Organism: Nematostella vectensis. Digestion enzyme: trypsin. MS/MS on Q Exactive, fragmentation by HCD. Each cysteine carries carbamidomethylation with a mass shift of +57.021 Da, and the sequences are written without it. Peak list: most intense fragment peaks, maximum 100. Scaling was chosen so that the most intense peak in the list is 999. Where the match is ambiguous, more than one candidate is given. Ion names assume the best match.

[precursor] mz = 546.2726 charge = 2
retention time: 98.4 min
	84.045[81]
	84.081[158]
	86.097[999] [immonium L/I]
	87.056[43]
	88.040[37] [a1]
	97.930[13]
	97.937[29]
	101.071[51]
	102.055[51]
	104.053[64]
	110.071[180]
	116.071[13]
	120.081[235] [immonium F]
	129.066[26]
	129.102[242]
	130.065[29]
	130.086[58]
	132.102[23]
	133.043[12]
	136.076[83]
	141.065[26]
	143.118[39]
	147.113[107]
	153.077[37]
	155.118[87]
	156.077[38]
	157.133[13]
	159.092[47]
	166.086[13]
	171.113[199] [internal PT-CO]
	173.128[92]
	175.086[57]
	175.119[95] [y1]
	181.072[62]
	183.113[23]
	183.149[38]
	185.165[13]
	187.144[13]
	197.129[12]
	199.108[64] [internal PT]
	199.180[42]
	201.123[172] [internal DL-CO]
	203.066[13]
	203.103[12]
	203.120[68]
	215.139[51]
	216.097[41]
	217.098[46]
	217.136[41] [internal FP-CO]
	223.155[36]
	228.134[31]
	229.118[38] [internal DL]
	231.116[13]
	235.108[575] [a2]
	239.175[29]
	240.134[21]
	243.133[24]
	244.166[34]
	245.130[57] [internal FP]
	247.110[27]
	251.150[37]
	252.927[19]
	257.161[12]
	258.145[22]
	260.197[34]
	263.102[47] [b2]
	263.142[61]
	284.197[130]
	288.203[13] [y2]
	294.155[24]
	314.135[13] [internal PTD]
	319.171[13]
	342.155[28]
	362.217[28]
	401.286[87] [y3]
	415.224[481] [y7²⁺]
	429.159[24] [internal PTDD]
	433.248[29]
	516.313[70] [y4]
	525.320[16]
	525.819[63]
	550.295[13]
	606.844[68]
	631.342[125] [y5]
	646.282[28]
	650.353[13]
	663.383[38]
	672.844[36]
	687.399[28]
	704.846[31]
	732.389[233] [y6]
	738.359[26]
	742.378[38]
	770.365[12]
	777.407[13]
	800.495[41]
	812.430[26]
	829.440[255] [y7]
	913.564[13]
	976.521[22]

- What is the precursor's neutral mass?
  Using (m/z − 1.00728) × 2, the mass is 1090.531 Da.

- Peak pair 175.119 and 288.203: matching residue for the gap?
  For a gap of 113.084, the match is leucine or isoleucine (L/I), with residue mass 113.084.

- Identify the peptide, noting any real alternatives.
  DFPTDDLLR
Estimated confidence: 99%

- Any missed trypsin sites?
  No, none.

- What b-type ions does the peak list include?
  b2.

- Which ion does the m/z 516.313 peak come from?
  For m/z 516.313, the assignment is y4: the last 4 residues (DLLR), charge 1+.